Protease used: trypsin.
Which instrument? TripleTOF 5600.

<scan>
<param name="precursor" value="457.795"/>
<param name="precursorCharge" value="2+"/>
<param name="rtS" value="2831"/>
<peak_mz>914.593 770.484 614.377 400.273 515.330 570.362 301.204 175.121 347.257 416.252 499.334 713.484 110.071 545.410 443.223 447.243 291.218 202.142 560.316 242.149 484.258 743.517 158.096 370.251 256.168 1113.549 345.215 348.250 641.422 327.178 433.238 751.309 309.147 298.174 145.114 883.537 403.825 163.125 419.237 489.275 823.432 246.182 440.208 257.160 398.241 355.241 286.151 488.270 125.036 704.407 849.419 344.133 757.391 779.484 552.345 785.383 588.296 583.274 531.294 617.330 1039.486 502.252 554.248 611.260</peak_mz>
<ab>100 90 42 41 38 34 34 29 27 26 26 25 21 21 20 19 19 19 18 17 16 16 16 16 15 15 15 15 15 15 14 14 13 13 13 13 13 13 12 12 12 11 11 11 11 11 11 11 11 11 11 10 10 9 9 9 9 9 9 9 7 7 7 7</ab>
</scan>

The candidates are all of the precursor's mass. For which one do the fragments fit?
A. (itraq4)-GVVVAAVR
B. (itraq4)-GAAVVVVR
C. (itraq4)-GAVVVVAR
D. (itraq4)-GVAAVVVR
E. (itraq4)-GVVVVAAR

Candidate A. Matched b and y ions per candidate: 7 for A, 2 for B, 2 for C, 3 for D and 5 for E.

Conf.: firm
Fragment annotation: 400.273 = b3; 515.330 = y5; 570.362 = b5; 301.204 = b2; 175.121 = y1; 499.334 = b4; 713.484 = y7; 158.096 = y1-NH3; 641.422 = b6; 257.160 = y2-NH3